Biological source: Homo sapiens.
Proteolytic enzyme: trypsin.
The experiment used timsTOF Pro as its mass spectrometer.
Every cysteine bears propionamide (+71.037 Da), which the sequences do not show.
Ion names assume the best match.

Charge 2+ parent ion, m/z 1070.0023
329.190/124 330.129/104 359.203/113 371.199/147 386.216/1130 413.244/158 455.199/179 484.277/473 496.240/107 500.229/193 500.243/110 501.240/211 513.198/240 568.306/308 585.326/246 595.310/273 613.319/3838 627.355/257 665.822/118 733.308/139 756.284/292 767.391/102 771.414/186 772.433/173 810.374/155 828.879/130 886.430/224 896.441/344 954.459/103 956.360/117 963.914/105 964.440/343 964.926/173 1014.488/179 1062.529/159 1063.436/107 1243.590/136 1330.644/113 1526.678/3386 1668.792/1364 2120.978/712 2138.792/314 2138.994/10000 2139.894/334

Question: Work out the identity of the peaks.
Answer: parent 2138.994, b6 613.319, y18 1526.678, y4 386.216, b5 484.277, b9 896.441, b6-H2O 595.310, y7 627.355, a6 585.326, y10 886.430, y9 771.414, y12 1014.488, b4 413.244, y15 1243.590, y3 329.190, y22^2+ 963.914, b8 767.391

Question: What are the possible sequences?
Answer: {"IVEAAEPGEGGDGADGSAAVGPGR": "very strong"}

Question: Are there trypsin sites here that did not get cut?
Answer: Missed cleavages: none.

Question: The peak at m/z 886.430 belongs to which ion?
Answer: m/z 886.430 is assigned as y10, that is, the last 10 residues (DGSAAVGPGR), charge 1+.

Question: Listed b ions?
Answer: b4, b5, b6, b8 and b9.